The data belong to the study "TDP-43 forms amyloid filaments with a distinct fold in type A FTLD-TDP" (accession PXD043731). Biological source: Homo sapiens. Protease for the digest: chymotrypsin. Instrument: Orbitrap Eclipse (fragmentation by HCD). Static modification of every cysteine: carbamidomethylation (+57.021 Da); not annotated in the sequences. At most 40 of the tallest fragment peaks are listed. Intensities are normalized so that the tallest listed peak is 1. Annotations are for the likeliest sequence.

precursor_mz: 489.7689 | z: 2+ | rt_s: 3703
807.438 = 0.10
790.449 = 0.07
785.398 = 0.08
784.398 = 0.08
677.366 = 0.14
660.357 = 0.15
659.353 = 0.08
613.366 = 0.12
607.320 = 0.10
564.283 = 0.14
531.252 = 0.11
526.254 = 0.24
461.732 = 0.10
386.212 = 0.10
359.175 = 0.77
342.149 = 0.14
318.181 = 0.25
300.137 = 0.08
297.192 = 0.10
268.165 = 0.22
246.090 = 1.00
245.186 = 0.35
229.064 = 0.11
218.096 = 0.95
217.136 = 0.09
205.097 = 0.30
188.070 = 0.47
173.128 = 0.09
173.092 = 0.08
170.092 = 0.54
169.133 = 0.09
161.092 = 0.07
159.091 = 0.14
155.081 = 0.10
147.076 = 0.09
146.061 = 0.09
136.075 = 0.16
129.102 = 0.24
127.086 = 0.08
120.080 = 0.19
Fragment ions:
mz,ion
564.283,y_4
677.366,y_5
613.366,y_5-CH4SO
659.353,y_5-H2O
790.449,y_6
161.092,a_2
First choice: TSLLM[Oxidation]ERL (prob. 0.90)
Formula: C41H75N11O14S | Calculated mass: 977.5216 Da | Error: +1.7 ppm | Intensity explained: 7% | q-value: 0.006